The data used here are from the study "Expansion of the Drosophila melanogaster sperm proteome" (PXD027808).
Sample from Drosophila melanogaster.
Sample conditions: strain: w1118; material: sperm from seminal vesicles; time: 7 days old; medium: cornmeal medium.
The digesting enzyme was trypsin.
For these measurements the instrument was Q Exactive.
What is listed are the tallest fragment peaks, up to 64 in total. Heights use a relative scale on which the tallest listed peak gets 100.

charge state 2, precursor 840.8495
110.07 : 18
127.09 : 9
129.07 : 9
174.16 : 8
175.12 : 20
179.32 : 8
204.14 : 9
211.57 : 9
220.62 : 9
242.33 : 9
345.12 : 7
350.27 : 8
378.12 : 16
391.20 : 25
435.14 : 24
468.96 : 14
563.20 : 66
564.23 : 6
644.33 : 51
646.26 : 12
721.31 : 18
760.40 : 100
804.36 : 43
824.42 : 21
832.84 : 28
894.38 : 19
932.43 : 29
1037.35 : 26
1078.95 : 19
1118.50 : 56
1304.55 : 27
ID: C[Pyro-carbamidomethyl]PHGQWQC[Carbamidomethyl]PGVSER, probability 0.70
Observed mass: 1679.684 Da
Peaks accounted for: 110.07 (imm(H)) | 175.12 (y1) | 378.12 (b3) | 391.20 (y3) | 435.14 (b4) | 563.20 (b5) | 644.33 (y6) | 804.36 (y7) | 932.43 (y8) | 1037.35 (b8) | 1118.50 (y9)